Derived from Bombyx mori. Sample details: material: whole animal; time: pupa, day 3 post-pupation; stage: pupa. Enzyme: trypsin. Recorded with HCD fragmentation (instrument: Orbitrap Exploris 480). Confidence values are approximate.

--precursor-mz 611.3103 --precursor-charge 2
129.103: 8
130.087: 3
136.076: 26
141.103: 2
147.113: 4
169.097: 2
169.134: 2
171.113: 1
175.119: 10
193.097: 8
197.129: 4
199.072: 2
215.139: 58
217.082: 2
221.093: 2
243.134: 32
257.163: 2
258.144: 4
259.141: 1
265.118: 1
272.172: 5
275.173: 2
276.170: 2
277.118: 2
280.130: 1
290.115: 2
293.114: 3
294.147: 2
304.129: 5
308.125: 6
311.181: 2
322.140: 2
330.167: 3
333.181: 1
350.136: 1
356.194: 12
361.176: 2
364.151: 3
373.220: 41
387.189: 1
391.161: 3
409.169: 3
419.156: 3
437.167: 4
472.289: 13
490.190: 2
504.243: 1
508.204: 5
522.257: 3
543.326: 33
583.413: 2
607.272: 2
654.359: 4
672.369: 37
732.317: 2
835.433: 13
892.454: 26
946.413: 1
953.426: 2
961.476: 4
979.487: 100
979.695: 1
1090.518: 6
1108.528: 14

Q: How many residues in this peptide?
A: 11 amino acid residues.

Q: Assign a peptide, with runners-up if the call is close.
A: {"LESGYEAVPTR": "99%"}

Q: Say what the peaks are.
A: 136.076: Y immonium, 169.134: int VP-CO, 171.113: int AV, 175.119: y1, 193.097: int GY-CO, 197.129: int VP, 199.072: int ES-H2O, 215.139: a2, 217.082: int ES, 221.093: int GY, 243.134: b2, 259.141: y2-NH3, 265.118: int YE-CO, 276.170: y2, 290.115: int SGY-H2O, 293.114: int YE, 308.125: int SGY, 330.167: b3, 350.136: int GYE, 356.194: y3-NH3, 364.151: int YEA, 373.220: y3, 387.189: b4, 437.167: int ESGY, 472.289: y4, 543.326: y5, 654.359: y6-H2O, 672.369: y6, 732.317: b7-H2O, 835.433: y7, 892.454: y8, 961.476: y9-H2O, 979.487: y9, 1090.518: y10-H2O, 1108.528: y10

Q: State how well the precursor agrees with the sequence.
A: Expected m/z 611.3091; deviation +1.9 ppm.

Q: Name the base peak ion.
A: Assignment for m/z 979.487: y9, i.e. the last 9 residues (SGYEAVPTR), charge 1+.

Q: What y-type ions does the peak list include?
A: y1, y2, y3, y4, y5, y6, y7, y8, y9 and y10.